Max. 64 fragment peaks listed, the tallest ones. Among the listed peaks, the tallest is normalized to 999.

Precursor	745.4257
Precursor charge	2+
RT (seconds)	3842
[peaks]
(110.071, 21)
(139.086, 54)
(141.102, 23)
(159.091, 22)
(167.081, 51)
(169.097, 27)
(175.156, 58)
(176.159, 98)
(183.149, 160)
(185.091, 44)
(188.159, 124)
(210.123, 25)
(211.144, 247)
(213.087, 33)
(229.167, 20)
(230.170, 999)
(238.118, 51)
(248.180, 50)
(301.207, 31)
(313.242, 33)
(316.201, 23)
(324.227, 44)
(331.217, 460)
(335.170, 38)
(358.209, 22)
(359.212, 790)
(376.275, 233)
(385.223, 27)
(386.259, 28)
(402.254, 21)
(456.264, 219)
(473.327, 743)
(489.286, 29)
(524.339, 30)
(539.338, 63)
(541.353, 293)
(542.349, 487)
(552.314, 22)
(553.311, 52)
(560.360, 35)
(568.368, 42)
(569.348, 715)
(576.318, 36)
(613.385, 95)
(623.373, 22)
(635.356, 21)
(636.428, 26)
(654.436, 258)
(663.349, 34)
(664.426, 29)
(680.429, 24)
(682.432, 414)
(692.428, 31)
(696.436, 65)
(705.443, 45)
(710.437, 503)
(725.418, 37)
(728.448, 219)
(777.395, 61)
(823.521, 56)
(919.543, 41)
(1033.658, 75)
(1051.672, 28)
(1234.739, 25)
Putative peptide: (tmt)-EPLIPAS(ph)PK(tmt)
Posterior probability: 99%
Close rivals: n/a
Theoretical neutral mass: 1488.8359 Da | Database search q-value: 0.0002 | Protein match: FH1/FH2 domain-containing protein 1 (FHOD1, Q9Y613) | Protein's organism: Homo sapiens | Neutral mass: 1488.837 Da | Residues the ladder does not order: P5-S7
Fragment assignments: 376.275 -> y1, 473.327 -> y2, 359.212 -> b1, 456.264 -> b2, 569.348 -> b3, 682.432 -> b4, 542.349 -> y3-H3PO4, 613.385 -> y4-H3PO4, 710.437 -> y5-H3PO4, 823.521 -> y6-H3PO4, 1033.658 -> y8-H3PO4, 664.426 -> b4-H2O, 919.543 -> b7-H3PO4, 331.217 -> a1, 541.353 -> a3, 654.436 -> a4, 696.436 -> precursor-H3PO4^2, 141.102 -> int PA-CO, 169.097 -> int PA, 183.149 -> int PL-CO, 211.144 -> int PL, 324.227 -> int PLI, 230.170 -> whole tag

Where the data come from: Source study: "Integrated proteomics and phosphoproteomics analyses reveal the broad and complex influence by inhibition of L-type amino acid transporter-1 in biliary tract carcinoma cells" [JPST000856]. The biological source of the sample is Homo sapiens. The sample: strain: KKU-100; material: biliary tract cancer cells; extract: IMAC phosphopeptide enrichment. The enzyme used for digestion was trypsin. MS used: Q Exactive.